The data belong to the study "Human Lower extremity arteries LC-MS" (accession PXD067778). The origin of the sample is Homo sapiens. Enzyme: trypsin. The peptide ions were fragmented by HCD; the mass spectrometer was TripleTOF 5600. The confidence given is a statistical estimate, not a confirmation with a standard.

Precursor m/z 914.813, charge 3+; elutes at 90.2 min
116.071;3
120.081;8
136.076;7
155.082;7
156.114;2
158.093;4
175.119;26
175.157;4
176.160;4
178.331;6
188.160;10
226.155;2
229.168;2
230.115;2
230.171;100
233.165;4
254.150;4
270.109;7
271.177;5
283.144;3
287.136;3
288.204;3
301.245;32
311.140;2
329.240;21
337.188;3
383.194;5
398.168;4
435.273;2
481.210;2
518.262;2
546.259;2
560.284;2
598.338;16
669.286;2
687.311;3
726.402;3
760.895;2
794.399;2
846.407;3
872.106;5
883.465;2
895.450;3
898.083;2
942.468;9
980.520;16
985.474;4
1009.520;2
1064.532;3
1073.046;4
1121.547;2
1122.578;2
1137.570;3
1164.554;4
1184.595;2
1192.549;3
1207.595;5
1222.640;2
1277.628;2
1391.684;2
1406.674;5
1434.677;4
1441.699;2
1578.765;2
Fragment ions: 175.119 (y1 +R), 288.204 (y2 +I), 435.273 (y3 +F), 883.465 (y7), 980.520 (y8 +P), 1222.640 (y10 +LE), 1073.046 (y18²⁺), 1207.595 (y21²⁺ +PGD), 329.240 (b1 +(tmt)-V), 598.338 (b4 +PGD), 726.402 (b5 +Q), 158.093 (y1-NH3), 271.177 (y2-NH3), 1064.532 (y18-NH3²⁺), 1121.547 (y19-H2O²⁺), 301.245 (a1), 254.150 (internal-PGV), 270.109 (internal-PGD), 383.194 (internal-EPGV), 398.168 (internal-PGDQ), 546.259 (internal-PGVEY), 120.081 (imm. F), 136.076 (imm. Y), 230.171 (tag ion)
Top candidate: (tmt)-VPGDQTSTIIQELEPGVEYFIR with a sodium ion in place of a proton (+21.982 Da) (unlocalised)
Estimated confidence: 40%
Runners-up: none found
Neutral mass: 2741.417 Da